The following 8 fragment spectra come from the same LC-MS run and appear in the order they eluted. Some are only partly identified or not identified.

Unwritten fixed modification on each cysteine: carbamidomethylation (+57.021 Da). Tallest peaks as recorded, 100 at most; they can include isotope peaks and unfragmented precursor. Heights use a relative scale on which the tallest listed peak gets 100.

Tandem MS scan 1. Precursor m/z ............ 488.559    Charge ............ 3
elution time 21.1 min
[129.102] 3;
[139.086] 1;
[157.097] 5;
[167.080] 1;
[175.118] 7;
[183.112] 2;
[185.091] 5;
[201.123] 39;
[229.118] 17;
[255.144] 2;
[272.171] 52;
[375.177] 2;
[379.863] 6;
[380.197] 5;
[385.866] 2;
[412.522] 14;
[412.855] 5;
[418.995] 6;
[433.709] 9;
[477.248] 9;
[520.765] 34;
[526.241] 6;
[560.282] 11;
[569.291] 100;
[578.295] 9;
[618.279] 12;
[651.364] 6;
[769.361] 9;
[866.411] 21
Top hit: VEPSSQSPGRS[Phospho]PR
Conf.: 0.98
Also possible: none in contention
Identified fragments: 157.097 is int PS-CO, 167.080 is int PS-H2O, 175.118 is y(1), 185.091 is int PS, 201.123 is a(2), 229.118 is b(2), 255.144 is y(2)-NH3, 272.171 is y(2), 375.177 is y(6)++, 412.522 is y(11)+++, 412.855 is y(11)+++ iso1, 477.248 is y(9)-H3PO4++, 520.765 is y(10)-H3PO4++, 526.241 is y(9)++, 569.291 is y(11)-H3PO4++, 618.279 is y(11)++, 651.364 is y(6)-H3PO4

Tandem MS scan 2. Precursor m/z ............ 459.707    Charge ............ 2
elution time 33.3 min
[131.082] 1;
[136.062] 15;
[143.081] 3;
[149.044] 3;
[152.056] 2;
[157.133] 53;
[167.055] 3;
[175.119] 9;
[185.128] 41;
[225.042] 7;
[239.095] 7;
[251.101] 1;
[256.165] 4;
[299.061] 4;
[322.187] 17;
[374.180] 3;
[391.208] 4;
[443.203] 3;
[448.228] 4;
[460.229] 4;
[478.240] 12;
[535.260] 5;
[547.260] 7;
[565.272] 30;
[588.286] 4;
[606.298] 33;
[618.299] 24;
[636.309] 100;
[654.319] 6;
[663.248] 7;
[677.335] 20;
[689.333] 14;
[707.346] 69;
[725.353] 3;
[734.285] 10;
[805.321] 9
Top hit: IAASSS[Phospho]FR
Conf.: 0.60
Also possible: IAASS[Phospho]SFR (confidence 0.25); IAAS[Phospho]SSFR (confidence 0.10)
Identified fragments (top candidate): 143.081 is int AA, 157.133 is a(2), 175.119 is y(1), 185.128 is b(2), 256.165 is b(3), 322.187 is y(2), 391.208 is y(3)-H3PO4, 478.240 is y(4)-H3PO4, 565.272 is y(5)-H3PO4, 636.309 is y(6)-H3PO4, 663.248 is y(5), 707.346 is y(7)-H3PO4, 734.285 is y(6), 805.321 is y(7)

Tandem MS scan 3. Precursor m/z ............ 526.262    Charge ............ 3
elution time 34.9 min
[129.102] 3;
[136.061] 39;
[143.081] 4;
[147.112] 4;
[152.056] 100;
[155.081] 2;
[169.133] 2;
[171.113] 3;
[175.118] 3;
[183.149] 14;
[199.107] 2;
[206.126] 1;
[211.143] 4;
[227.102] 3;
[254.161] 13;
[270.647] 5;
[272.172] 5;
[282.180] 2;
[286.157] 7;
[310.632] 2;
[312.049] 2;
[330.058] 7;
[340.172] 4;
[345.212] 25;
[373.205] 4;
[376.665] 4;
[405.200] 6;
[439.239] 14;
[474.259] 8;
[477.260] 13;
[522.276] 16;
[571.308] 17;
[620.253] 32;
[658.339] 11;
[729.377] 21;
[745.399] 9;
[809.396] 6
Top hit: RNS[Phospho]VTPLASPEPTK
Conf.: 0.95
Also possible: none in contention
Identified fragments: 129.102 is y(1)-H2O, 147.112 is y(1), 270.647 is b(5)-H3PO4++, 282.180 is int PLA, 286.157 is y(5)++, 310.632 is b(5)-H2O++, 340.172 is b(3)-H3PO4, 345.212 is y(3), 439.239 is b(4)-H3PO4, 474.259 is y(4), 571.308 is y(5), 620.253 is b(5)-H2O, 658.339 is y(6), 729.377 is y(7)

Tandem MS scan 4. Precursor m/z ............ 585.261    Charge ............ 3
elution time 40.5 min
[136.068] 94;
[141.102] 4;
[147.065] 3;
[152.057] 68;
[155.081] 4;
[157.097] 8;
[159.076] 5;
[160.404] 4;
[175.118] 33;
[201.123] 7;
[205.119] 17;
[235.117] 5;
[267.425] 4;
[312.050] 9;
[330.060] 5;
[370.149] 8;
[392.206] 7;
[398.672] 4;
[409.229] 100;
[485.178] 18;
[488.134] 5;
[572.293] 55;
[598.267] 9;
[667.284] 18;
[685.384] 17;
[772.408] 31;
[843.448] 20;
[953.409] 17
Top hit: S[Phospho]YHDLSQASLYPHR
Conf.: 0.98
Also possible: none in contention
Identified fragments: 159.076 is int AS, 175.118 is y(1), 201.123 is int LS, 205.119 is y(3)++, 235.117 is int PH, 370.149 is b(3)-H3PO4, 392.206 is y(3)-NH3, 409.229 is y(3), 485.178 is b(4)-H3PO4, 572.293 is y(4), 598.267 is b(5)-H3PO4, 685.384 is y(5), 772.408 is y(6), 843.448 is y(7)

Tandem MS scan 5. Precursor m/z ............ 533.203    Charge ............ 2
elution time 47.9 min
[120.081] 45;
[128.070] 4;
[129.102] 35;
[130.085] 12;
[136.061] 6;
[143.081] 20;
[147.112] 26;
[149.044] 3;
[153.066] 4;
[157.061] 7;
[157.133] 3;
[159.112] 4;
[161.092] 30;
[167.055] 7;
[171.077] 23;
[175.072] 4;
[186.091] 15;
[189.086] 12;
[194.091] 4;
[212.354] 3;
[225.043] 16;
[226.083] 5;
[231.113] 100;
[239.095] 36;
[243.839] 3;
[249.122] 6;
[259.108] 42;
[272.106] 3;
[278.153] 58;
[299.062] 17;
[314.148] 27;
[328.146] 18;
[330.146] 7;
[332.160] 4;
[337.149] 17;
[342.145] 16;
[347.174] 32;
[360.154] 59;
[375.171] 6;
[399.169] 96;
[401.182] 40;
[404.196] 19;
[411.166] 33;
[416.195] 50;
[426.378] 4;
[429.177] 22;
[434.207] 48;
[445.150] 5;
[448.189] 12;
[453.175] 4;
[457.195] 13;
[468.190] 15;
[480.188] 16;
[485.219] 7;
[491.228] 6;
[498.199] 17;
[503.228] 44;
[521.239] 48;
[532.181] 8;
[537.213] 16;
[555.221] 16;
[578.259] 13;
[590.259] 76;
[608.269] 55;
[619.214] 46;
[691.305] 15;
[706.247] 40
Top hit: [Gln->pyro-Glu]-QFTSSSS[Phospho]MK
Conf.: 0.98
Also possible: none in contention
Identified fragments: 120.081 is imm. F, 129.102 is y(1)-H2O, 130.085 is y(1)-NH3, 147.112 is y(1), 157.061 is int SS-H2O, 161.092 is int TS-CO, 171.077 is int TS-H2O, 175.072 is int SS, 189.086 is int TS, 231.113 is a(2), 249.122 is int FT, 259.108 is b(2), 278.153 is y(2), 332.160 is a(3), 342.145 is b(3)-H2O, 347.174 is y(3)-H3PO4, 360.154 is b(3), 429.177 is b(4)-H2O, 434.207 is y(4)-H3PO4, 445.150 is y(3), 521.239 is y(5)-H3PO4, 608.269 is y(6)-H3PO4, 619.214 is y(5), 706.247 is y(6)

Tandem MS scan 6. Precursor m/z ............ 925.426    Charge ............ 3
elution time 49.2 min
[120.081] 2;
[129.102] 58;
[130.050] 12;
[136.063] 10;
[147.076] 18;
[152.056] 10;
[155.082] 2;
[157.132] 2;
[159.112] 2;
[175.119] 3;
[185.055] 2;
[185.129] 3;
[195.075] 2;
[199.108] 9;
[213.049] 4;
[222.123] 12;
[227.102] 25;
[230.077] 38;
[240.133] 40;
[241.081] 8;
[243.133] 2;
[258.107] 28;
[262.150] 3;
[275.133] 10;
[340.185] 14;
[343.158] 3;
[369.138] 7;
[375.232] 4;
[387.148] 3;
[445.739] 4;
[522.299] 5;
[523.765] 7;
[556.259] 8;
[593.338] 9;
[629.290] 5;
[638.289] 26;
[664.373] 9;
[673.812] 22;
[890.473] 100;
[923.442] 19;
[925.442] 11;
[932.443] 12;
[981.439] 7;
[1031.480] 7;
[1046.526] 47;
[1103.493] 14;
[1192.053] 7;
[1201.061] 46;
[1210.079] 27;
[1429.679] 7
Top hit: EKPELSEPSHLNGPSS[Phospho]DPEAAFLSR
Conf.: 0.40
Also possible: EKPELSEPSHLNGPS[Phospho]SDPEAAFLSR (confidence 0.35); EKPELSEPS[Phospho]HLNGPSSDPEAAFLSR (confidence 0.10)
Identified fragments (top candidate): 120.081 is imm. F, 175.119 is y(1), 240.133 is b(2)-H2O, 262.150 is y(2), 340.185 is int PEL, 375.232 is y(3), 445.739 is y(8)++, 522.299 is y(4), 556.259 is int PELSE, 593.338 is y(5), 664.373 is y(6), 890.473 is y(8), 932.443 is y(18)-H3PO4++, 981.439 is y(18)++, 1210.079 is y(23)-H3PO4++

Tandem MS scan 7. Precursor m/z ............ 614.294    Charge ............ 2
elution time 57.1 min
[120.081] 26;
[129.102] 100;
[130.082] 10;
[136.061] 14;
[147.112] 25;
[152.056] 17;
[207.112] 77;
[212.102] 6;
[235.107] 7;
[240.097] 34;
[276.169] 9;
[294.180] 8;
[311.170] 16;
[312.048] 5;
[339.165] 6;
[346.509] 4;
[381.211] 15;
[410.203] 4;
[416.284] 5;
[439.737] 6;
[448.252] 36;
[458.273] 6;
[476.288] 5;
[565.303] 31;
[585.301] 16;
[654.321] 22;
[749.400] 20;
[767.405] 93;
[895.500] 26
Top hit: SFKLS[Phospho]GFSFK
Conf.: 0.99
Also possible: none in contention
Identified fragments: 120.081 is imm. F, 129.102 is y(1)-H2O, 147.112 is y(1), 207.112 is a(2), 235.107 is b(2), 276.169 is y(2)-H2O, 294.180 is y(2), 381.211 is y(3), 448.252 is y(8)-H3PO4++, 458.273 is b(4)-H2O, 476.288 is b(4), 565.303 is prec-H3PO4++, 585.301 is y(5), 654.321 is y(6)-H3PO4, 749.400 is b(7)-H3PO4, 767.405 is y(7)-H3PO4, 895.500 is y(8)-H3PO4

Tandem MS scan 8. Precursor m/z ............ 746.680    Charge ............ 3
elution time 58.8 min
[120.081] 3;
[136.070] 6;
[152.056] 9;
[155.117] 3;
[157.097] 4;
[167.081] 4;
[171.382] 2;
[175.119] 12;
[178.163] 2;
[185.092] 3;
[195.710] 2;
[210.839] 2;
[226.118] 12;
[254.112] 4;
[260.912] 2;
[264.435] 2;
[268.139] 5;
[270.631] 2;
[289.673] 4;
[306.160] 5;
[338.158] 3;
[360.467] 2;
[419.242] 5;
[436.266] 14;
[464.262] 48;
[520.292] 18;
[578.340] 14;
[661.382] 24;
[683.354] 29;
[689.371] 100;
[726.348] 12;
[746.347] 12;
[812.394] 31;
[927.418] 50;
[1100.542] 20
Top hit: [Gln->pyro-Glu]-QRPVPQPSS[Phospho]ASLDEYTLMR
Conf.: 0.40
Also possible: [Gln->pyro-Glu]-QRPVPQPS[Phospho]SASLDEYTLMR (confidence 0.35); [Gln->pyro-Glu]-QRPVPQPSSAS[Phospho]LDEYTLMR (confidence 0.20)
Identified fragments (top candidate): 157.097 is int PS-CO, 167.081 is int PS-H2O, 175.119 is y(1), 185.092 is int PS, 226.118 is int PQ, 268.139 is b(2), 306.160 is y(2), 419.242 is y(3), 436.266 is a(4), 464.262 is b(4), 520.292 is y(4), 661.382 is a(6), 683.354 is y(5), 689.371 is b(6), 726.348 is y(13)-H3PO4++, 812.394 is y(6), 927.418 is y(7), 1100.542 is b(11)-H3PO4

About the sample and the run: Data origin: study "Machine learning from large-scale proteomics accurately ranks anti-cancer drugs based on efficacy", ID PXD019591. The sample is from Homo sapiens. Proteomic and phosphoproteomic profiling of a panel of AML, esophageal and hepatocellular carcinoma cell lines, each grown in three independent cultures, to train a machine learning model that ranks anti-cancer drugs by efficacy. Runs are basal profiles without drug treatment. Proteins were digested with trypsin. Data acquired on Q Exactive Plus.